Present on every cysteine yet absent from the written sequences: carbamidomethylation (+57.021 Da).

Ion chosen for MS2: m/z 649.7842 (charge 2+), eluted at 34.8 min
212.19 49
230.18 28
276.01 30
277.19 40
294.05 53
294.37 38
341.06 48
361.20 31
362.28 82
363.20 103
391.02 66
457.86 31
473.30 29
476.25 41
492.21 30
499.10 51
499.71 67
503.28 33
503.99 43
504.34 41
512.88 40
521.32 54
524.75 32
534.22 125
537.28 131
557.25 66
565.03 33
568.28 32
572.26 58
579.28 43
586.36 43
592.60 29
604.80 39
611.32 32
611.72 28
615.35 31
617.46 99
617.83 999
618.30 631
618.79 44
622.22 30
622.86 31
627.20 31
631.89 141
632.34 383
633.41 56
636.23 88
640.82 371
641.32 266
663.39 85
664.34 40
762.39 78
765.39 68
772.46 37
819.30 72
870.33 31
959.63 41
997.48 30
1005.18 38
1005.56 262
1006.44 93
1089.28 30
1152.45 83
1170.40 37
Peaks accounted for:
- 277.19: y2-NH3
- 294.05: y2
- 534.22: b4
- 537.28: y5
- 636.23: y6
- 640.82: parent-H2O++
- 663.39: b5
- 664.34: b5 13C
- 762.39: b6
- 765.39: y7
- 819.30: b7
- 1005.56: b9
- 1006.44: b9 13C
- 1152.45: b10
Peptide: [+27.9949]-ARYDEVGGEM[+15.9949]K (prob. 40%)
Measured neutral mass: 1297.554 Da

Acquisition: Origin (species): Prymnesium parvum. Sample details: strain: 12B1; material: lyophilized cell pellet; extract: tryptic peptides (urea/SDS lysate). The peptides result from digestion with trypsin. Fragmentation by CID; spectra measured on Orbitrap Fusion. Fragments were measured at unit resolution, so match them within 0.5 m/z.